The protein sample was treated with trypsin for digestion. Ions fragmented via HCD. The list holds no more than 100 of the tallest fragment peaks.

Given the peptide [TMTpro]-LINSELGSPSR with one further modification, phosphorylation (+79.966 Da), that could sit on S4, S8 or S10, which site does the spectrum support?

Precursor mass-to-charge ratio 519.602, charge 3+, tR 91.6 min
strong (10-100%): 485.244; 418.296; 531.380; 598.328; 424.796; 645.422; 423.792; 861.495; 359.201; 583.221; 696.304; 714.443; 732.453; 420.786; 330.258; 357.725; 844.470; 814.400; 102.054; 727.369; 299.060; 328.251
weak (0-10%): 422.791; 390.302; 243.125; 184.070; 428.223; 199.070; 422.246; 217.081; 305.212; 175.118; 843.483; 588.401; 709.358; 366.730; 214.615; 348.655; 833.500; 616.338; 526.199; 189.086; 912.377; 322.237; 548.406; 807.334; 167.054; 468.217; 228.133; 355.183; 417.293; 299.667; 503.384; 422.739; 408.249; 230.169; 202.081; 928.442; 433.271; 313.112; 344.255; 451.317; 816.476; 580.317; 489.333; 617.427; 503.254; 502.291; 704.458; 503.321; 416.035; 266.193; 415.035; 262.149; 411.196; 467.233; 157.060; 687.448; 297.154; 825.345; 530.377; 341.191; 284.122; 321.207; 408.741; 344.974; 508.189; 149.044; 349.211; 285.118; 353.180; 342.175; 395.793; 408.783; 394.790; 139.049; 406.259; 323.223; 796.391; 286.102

The observation of y2 at 262.149 and y3 at 359.201 is consistent with S8 and inconsistent with S10. Checked against y5 at 583.221, y6 at 696.304 and b5 at 861.495: S8 fits, no fit for S4. Modified at S8: [TMTpro]-LINSELGS[Phospho]PSR.

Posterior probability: 0.99
Annotated peaks: E immonium = 102.05, y1 = 175.12, int NS-H2O = 184.07, int SE-CO = 189.09, int SE-H2O = 199.07, int NS = 202.08, y4-H3PO4^2+ = 214.62, int SE = 217.08, int IN = 228.13, y5-H3PO4^2+ = 243.13, y2 = 262.15, y6-H3PO4^2+ = 299.67, cleaved tag = 305.21, y3-H2O = 341.19, y3-NH3 = 342.18, y6^2+ = 348.66, y3 = 359.20, a1 = 390.30, b1 = 418.30, y4-H3PO4 = 428.22, y5-H3PO4 = 485.24, a2 = 503.38, y4-H2O = 508.19, y4 = 526.20, b2 = 531.38, y5 = 583.22, y6-H3PO4 = 598.33, a3 = 617.43, b3 = 645.42, y6 = 696.30, a4 = 704.46, b4-H2O = 714.44, y7-H3PO4 = 727.37, b4 = 732.45, y7-H2O = 807.33, y8-H3PO4 = 814.40, y7 = 825.35, a5 = 833.50, b5-H2O = 843.48, b5-NH3 = 844.47, b5 = 861.50, y8 = 912.38, y9-H3PO4 = 928.44